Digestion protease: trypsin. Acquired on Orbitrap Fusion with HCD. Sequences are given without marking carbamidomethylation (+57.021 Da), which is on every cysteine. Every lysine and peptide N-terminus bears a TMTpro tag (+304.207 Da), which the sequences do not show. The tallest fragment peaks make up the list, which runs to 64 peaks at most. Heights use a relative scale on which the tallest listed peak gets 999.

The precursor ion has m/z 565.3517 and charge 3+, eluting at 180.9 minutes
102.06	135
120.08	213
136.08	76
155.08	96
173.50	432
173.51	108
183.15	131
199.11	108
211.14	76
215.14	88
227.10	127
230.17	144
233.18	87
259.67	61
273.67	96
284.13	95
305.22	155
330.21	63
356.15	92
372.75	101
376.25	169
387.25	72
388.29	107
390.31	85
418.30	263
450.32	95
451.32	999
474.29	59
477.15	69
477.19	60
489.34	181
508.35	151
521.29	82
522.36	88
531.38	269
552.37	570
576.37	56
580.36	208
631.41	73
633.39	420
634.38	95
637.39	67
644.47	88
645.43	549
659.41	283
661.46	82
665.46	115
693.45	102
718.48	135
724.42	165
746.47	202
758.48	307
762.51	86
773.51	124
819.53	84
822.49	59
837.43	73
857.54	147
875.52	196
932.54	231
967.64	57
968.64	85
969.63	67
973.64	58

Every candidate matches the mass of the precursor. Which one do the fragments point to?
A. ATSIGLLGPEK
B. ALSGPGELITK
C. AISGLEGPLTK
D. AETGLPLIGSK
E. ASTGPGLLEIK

Option C: AISGLEGPLTK. Matched ions (b and y): 3 for A, 7 for B, 12 for C, 2 for D and 3 for E.

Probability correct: 99%
Annotation:
451.32,y1
552.37,y2
665.46,y3
762.51,y4
819.53,y5
376.25,b1
489.34,b2
576.37,b3
633.39,b4
746.47,b5
875.52,b6
932.54,b7
372.75,y4-H2O 2+
718.48,a5
284.13,EGP internal
102.06,immonium E
305.22,intact tag